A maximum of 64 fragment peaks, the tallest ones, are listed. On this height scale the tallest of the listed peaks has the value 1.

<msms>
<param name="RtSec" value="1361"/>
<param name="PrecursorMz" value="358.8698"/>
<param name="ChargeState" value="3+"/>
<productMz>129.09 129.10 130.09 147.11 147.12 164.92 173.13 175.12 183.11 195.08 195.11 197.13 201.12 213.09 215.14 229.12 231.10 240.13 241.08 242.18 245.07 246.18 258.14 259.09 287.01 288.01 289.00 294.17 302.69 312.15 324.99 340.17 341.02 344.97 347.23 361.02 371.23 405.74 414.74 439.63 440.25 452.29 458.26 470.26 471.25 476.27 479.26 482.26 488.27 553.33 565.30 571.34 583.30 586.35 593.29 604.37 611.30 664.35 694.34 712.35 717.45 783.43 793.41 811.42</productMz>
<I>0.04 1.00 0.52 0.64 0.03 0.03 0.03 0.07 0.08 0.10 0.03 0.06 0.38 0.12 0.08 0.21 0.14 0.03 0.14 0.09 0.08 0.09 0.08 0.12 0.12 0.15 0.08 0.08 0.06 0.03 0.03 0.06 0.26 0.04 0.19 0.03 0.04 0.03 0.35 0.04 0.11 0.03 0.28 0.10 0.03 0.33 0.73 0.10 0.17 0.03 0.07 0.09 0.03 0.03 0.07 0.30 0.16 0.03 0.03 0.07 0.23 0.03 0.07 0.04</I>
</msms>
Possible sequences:
  VEELKETVK (almost certain, 99%)
Modified residues: none
Intensity explained: 72%
Bond coverage: 8 of 8
Source protein: CCR4-NOT transcription complex subunit 1 (CNOT1, A5YKK6)
Protein positions: 1115-1123
Taxon: Homo sapiens
Interpreted peaks: y1-H2O+ 129.10, y8-H2O++ 479.26, y1+ 147.11, y1-NH3+ 130.09, a2+ 201.12, y7-H2O++ 414.74, y4+ 476.27, y5+ 604.37, y4-H2O+ 458.26, y6+ 717.45, b2+ 229.12, y3+ 347.23, y8++ 488.27, int(ET) 231.10, int(EE-H2O) 241.08, int(EE) 259.09, int(ET-H2O) 213.09, int(LK) 242.18, y2+ 246.18, y5-NH3++ 294.17, int(KE) 258.14, y5++ 302.69, b7-H2O+ 811.42, int(ELK) 371.23, y5-H2O+ 586.35, int(KE-H2O) 240.13

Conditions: The sample originates from Homo sapiens. Digest: trypsin. These are HCD spectra.